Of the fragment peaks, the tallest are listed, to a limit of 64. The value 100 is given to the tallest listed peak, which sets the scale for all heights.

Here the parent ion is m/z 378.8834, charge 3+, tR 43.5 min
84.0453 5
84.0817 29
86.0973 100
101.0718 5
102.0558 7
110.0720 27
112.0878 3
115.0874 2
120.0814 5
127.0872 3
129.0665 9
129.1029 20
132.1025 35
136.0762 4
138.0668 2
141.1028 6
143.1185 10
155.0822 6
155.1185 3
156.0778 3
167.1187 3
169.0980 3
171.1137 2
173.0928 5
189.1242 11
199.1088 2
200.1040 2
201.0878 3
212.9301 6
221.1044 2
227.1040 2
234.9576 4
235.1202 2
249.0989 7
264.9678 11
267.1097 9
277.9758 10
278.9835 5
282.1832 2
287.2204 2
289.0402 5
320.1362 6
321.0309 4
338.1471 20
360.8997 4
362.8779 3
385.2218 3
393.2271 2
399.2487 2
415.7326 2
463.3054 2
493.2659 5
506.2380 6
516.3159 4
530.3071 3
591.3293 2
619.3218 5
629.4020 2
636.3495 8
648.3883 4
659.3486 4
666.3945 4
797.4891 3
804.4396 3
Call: AEHPALKAGAGL
Est. probability: 0.99
Runners-up: none
PTMs: none
Calculated mass: 1133.6193 Da
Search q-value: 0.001
Protein match: Transcription factor SOX-21 (SOX21, Q9Y651)
Protein positions: 106-117
Species: Homo sapiens
Measured neutral mass: 1133.628 Da
Ions assigned: Imm-L/I at 86.10; y1+ at 132.10; Imm-K-NH3 at 84.08; Imm-H at 110.07; b3+ at 338.15; y2+ at 189.12; int AG at 129.07; int EH at 267.11; int EH-H2O at 249.10; Imm-E at 102.06; int PA-CO at 141.10; b5+ at 506.24; b3-H2O+ at 320.14; b6+ at 619.32; int AG-CO at 101.07; b11-H2O++ at 493.27; a2+ at 173.09; Imm-E-H2O at 84.05; y6+ at 516.32; int PA at 169.10; y9+ at 797.49; b2+ at 201.09; int PAL at 282.18; int AGA at 200.10; a6+ at 591.33; y9++ at 399.25; y7+ at 629.40; int HP at 235.12; y2-H2O+ at 171.11

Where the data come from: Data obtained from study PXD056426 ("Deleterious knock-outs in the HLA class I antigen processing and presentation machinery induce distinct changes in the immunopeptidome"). Sample: Homo sapiens. Sample conditions: strain: HAP1; material: cultured cells; extract: HLA class I immunopeptides (W6/32 immunoprecipitation). These peptides were analyzed without prior protease digestion. The mass spectrometer used was Q Exactive HF, with HCD as the fragmentation method.